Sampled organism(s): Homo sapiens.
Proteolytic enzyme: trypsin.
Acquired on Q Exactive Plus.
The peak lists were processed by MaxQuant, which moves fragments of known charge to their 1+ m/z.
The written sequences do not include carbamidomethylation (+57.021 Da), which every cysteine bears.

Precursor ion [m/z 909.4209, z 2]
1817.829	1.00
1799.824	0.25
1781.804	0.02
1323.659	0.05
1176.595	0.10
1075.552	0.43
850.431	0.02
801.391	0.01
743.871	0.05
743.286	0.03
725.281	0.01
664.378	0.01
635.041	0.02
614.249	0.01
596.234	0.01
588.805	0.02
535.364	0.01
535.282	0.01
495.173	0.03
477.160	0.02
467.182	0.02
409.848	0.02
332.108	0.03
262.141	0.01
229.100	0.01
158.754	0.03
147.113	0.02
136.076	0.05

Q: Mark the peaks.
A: 147.11 -> y1 +K, 262.14 -> y2 +D, 664.38 -> y5 +FRV, 850.43 -> y7 +GE, 1075.55 -> y9 +PQ, 1176.60 -> y10 +T, 588.81 -> y10^2, 1323.66 -> y11 +F, 743.87 -> y12^2 +Y, 801.39 -> y13^2 +D, 332.11 -> b3 +ESD, 495.17 -> b4 +Y, 743.29 -> b6 +FT, 477.16 -> b4-H2O, 725.28 -> b6-H2O, 1817.83 -> precursor, 136.08 -> Imm-Y

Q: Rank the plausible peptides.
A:
- ESDYFTPQGEFRVDK (0.99)